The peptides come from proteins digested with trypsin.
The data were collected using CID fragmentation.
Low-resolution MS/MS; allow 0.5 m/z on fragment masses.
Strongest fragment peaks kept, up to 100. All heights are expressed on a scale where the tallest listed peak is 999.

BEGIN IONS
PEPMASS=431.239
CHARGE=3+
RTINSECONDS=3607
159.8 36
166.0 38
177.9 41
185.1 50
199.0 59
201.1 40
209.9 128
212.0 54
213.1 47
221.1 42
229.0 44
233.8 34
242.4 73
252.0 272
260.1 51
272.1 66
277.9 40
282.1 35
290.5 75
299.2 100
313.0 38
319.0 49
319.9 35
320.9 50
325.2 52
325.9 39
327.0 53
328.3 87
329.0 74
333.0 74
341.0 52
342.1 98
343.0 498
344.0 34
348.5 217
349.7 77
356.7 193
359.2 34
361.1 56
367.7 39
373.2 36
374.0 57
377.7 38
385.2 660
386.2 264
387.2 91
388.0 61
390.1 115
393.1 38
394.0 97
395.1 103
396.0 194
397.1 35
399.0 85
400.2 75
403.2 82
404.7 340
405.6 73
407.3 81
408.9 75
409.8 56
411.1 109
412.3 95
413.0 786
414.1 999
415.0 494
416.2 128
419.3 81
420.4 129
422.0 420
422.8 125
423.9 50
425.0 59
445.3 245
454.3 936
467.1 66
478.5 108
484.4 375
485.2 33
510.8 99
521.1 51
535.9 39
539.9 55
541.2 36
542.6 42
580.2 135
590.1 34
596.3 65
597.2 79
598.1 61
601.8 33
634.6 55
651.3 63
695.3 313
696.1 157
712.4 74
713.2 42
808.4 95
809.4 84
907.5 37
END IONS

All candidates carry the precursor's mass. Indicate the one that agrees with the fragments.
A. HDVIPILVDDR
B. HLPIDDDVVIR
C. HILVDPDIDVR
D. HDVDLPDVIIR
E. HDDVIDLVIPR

E fits best. Matched b and y ions per candidate: 5 for A, 6 for B, 4 for C, 9 for D and 22 for E.

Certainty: very high
Peak assignments: y2 (272.1); y3 (385.2); y4 (484.4); y5++ (299.2); y6 (712.4); y6++ (356.7); y7++ (413.0); b4 (467.1); b5 (580.2); b6 (695.3); b7 (808.4); b7++ (404.7); b8++ (454.3); b9++ (510.8); b8-H2O++ (445.3); y4 isotope (485.2); b6 isotope (696.1)